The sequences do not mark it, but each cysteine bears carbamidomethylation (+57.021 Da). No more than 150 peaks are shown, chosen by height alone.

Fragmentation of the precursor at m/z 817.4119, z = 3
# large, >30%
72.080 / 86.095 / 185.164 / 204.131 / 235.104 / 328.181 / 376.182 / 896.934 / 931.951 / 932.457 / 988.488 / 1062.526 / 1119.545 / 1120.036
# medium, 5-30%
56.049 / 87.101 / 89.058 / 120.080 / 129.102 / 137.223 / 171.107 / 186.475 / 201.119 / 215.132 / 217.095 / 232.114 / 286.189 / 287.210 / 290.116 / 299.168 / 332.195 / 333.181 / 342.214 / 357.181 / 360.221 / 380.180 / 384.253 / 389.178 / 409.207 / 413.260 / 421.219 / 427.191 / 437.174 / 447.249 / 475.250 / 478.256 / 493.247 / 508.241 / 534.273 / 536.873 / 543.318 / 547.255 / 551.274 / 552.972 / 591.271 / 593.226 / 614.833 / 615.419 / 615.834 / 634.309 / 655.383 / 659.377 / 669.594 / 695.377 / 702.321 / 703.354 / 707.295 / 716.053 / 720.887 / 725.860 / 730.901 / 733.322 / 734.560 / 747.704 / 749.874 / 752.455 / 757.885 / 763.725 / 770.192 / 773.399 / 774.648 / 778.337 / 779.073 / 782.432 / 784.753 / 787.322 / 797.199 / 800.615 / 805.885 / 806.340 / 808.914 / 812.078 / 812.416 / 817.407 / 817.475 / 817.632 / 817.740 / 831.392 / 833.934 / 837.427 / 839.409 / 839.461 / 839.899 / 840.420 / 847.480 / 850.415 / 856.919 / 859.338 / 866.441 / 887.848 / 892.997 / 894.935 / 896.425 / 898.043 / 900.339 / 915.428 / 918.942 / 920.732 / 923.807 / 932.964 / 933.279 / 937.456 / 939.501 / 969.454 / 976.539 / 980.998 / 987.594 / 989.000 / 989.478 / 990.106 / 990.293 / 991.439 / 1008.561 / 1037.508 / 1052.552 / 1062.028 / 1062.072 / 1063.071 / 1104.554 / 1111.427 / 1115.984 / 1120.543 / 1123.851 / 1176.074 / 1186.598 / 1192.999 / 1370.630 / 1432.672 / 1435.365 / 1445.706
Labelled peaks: 204.13 is y2 +GK; 333.18 is y3 +E; 703.35 is y7; 939.50 is y9 +VH; 1052.55 is y10 +L; 757.89 is y14^2; 839.41 is y15^2 +Y; 896.43 is y16^2 +N; 931.95 is y17^2 +A; 988.49 is y18^2 +L; 1062.03 is y19^2 +F; 1119.55 is y20^2 +D; 1176.07 is y21^2 +L; 328.18 is b3 +VLD; 475.25 is b4 +F; 659.38 is b6 +LA; 129.10 is y1-H2O; 1104.55 is b10-H2O; 185.16 is a2; 817.41 is precursor^3; 299.17 is int. LAN; 332.20 is int. FLA; 72.08 is imm. V; 86.10 is imm. L/I; 120.08 is imm. F; 817.74 is precursor^3 13C; 896.93 is y16^2 13C; 932.46 is y17^2 13C; 932.96 is y17^2 13C2; 1062.53 is y19^2 13C
Top hit: VLDFLANYADEFLVHGVDVEGK (90%)
Modified residues: none
Molecular formula: C113H168N26O35
Calculated mass: 2449.2165 Da
Precursor error: -1.1 ppm
Bond coverage: 13 of 21
Source protein: 1-(5-phosphoribosyl)-5-[(5-phosphoribosylamino)methylideneamino] imidazole-4-carboxamide isomerase HISN3, chloroplastic (L484_015384, W9RG35)
Position in protein: 219-240
Residues the ladder does not order: A9-F12, V14-H15, G16-V19, G21-K22

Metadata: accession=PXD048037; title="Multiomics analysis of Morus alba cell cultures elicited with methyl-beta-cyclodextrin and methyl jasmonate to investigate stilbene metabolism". Sample: Morus alba. Recorded for this sample: material: suspension culture cells; extract: total protein, phenol extraction, tryptic digest. Proteins were cut into peptides with trypsin. For these measurements the instrument was 6550 iFunnel Q-TOF LC/MS and fragmentation was done by CID.